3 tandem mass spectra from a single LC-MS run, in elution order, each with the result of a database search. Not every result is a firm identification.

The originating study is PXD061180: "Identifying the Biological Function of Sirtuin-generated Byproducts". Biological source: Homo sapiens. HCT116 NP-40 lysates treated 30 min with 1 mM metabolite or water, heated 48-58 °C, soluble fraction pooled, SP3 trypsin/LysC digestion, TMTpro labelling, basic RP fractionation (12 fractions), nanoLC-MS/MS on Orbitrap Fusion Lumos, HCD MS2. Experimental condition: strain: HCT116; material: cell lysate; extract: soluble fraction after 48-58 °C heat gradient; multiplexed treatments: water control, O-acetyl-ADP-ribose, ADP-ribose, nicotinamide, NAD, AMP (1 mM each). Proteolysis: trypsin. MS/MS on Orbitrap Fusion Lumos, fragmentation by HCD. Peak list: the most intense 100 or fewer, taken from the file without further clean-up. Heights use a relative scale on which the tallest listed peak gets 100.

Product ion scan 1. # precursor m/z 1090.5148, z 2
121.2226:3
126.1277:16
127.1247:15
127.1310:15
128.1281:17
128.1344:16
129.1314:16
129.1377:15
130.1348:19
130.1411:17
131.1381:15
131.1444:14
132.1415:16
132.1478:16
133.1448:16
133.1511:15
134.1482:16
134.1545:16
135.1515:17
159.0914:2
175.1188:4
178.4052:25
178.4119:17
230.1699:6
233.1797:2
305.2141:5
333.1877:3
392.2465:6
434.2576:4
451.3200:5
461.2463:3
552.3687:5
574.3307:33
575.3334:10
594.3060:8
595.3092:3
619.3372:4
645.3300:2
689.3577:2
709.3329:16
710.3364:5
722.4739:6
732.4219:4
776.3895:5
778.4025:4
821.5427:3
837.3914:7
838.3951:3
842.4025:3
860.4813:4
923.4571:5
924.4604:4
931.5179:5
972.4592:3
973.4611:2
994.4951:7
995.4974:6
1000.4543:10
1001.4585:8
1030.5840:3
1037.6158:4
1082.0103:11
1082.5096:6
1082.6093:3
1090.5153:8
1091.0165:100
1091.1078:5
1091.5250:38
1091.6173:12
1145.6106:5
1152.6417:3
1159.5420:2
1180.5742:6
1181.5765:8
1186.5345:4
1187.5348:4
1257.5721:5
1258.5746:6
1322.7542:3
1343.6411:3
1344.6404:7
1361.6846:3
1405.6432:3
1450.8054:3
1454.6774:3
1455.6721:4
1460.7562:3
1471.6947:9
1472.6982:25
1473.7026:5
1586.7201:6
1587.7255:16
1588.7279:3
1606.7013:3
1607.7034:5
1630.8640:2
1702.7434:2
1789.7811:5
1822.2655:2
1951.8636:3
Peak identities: {"175.1188": "y(1)", "333.1877": "y(3)", "461.2463": "y(4)", "574.3307": "y(5)", "689.3577": "y(6)", "776.3895": "y(7)", "923.4571": "y(8)", "994.4951": "y(9)", "1180.5742": "y(10)", "1343.6411": "y(11)", "1471.6947": "y(12)", "1586.7201": "y(13)", "392.2465": "b(1)", "594.3060": "b(3)", "709.3329": "b(4)", "837.3914": "b(5)", "1000.4543": "b(6)", "1186.5345": "b(7)", "1257.5721": "b(8)", "1606.7013": "b(11)", "1454.6774": "y(12)-NH3", "1702.7434": "b(12)-NH3", "972.4592": "a(6)", "1082.0103": "precursor-NH3^2", "1090.5153": "precursor^2", "159.0914": "W immonium", "305.2141": "tag ion", "126.1277": "tag reporter", "127.1247": "tag reporter", "127.1310": "tag reporter", "128.1281": "tag reporter", "128.1344": "tag reporter", "129.1314": "tag reporter", "129.1377": "tag reporter", "130.1348": "tag reporter", "130.1411": "tag reporter", "131.1381": "tag reporter", "131.1444": "tag reporter", "132.1415": "tag reporter", "132.1478": "tag reporter", "133.1448": "tag reporter", "133.1511": "tag reporter", "134.1482": "tag reporter", "134.1545": "tag reporter", "135.1515": "tag reporter", "575.3334": "y(5) iso1", "595.3092": "b(3) iso1", "710.3364": "b(4) iso1", "838.3951": "b(5) iso1", "924.4604": "y(8) iso1", "973.4611": "a(6) iso1", "995.4974": "y(9) iso1", "1001.4585": "b(6) iso1", "1082.5096": "precursor-NH3^2 iso1", "1181.5765": "y(10) iso1", "1187.5348": "b(7) iso1", "1258.5746": "b(8) iso1", "1455.6721": "y(12)-NH3 iso1", "1607.7034": "b(11) iso1"}
Rank 1: [TMTpro]-SSDDQYWAFSDIQTGR, probability 99%
Share of listed intensity explained: 60%
Organism: Homo sapiens
Peptide ends: one end was not made by the enzyme
Residues whose order the peaks leave open: S2-D3, T14-G15

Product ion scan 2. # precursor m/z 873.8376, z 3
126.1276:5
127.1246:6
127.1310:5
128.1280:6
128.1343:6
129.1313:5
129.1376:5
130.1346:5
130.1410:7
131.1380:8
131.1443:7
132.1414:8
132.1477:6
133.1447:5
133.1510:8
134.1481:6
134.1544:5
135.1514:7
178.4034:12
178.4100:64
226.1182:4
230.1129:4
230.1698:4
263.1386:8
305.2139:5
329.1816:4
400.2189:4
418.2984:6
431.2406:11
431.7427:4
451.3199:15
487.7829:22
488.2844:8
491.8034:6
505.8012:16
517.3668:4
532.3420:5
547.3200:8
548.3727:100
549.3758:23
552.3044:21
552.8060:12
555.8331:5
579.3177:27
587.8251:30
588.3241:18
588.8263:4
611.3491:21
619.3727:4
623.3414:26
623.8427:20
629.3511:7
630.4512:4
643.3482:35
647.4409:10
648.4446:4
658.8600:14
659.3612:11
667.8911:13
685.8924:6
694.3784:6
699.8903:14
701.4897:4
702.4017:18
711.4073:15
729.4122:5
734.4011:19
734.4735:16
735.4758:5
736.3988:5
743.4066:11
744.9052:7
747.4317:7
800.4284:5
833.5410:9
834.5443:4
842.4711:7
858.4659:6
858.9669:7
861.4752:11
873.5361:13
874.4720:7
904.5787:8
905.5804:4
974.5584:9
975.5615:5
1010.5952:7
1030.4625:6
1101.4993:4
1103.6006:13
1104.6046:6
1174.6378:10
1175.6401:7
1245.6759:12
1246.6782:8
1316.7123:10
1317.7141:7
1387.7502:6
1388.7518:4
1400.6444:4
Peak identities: {"451.3199": "y(1)", "548.3727": "y(2)", "647.4409": "y(3)", "734.4735": "y(4)", "833.5410": "y(5)", "904.5787": "y(6)", "532.3420": "b(2)", "619.3727": "b(3)", "747.4317": "b(4)", "861.4752": "b(5)", "974.5584": "b(6)", "1103.6006": "b(7)", "1174.6378": "b(8)", "1245.6759": "b(9)", "1316.7123": "b(10)", "1387.7502": "b(11)", "329.1816": "int LSQ", "400.2189": "int ATQV", "305.2139": "tag ion", "126.1276": "tag reporter", "127.1246": "tag reporter", "127.1310": "tag reporter", "128.1280": "tag reporter", "128.1343": "tag reporter", "129.1313": "tag reporter", "129.1376": "tag reporter", "130.1346": "tag reporter", "130.1410": "tag reporter", "131.1380": "tag reporter", "131.1443": "tag reporter", "132.1414": "tag reporter", "132.1477": "tag reporter", "133.1447": "tag reporter", "133.1510": "tag reporter", "134.1481": "tag reporter", "134.1544": "tag reporter", "135.1514": "tag reporter", "549.3758": "y(2) iso1", "648.4446": "y(3) iso1", "735.4758": "y(4) iso1", "834.5443": "y(5) iso1", "905.5804": "y(6) iso1", "975.5615": "b(6) iso1", "1104.6046": "b(7) iso1", "1175.6401": "b(8) iso1", "1246.6782": "b(9) iso1", "1317.7141": "b(10) iso1", "1388.7518": "b(11) iso1"}
Rank 1: [TMTpro]-NLSQNLEAAAATQVAVSVPK[TMTpro], probability 99%
Share of listed intensity explained: 42%
Organism: Homo sapiens
Peptide ends: one end was not made by the enzyme
Residues whose order the peaks leave open: N1-L2, T12-V14

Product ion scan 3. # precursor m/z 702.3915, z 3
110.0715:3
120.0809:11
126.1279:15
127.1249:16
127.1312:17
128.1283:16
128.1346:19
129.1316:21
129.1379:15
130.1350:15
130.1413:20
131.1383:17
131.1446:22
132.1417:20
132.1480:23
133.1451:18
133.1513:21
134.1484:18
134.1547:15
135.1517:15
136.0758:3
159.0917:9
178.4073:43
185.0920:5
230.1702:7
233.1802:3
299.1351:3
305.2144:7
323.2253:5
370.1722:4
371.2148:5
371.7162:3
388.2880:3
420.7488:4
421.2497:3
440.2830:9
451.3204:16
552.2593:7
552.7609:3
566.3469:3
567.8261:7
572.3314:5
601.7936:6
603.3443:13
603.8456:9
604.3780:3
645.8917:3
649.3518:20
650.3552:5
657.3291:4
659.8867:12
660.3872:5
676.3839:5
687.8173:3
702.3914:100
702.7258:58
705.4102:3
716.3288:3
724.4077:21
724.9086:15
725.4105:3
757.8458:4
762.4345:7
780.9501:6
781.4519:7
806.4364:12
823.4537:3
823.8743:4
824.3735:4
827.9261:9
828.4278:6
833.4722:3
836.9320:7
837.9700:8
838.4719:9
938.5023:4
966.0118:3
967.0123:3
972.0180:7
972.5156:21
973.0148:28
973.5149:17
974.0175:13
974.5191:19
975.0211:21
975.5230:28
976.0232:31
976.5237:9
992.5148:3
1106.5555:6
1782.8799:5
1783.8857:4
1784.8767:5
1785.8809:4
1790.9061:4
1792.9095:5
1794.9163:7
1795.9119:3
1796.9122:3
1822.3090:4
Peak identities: {"451.3204": "y(1)", "566.3469": "y(2)", "572.3314": "y(7)^2", "705.4102": "b(4)", "833.4722": "b(5)", "702.3914": "precursor^3", "305.2144": "tag ion", "126.1279": "tag reporter", "127.1249": "tag reporter", "127.1312": "tag reporter", "128.1283": "tag reporter", "128.1346": "tag reporter", "129.1316": "tag reporter", "129.1379": "tag reporter", "130.1350": "tag reporter", "130.1413": "tag reporter", "131.1383": "tag reporter", "131.1446": "tag reporter", "132.1417": "tag reporter", "132.1480": "tag reporter", "133.1451": "tag reporter", "133.1513": "tag reporter", "134.1484": "tag reporter", "134.1547": "tag reporter", "135.1517": "tag reporter", "702.7258": "precursor^3 iso1"}
Rank 1: [TMTpro]-GLTEQEVETILDK[TMTpro] + a sodium ion in place of a proton (+21.982 Da) (site open), probability 40%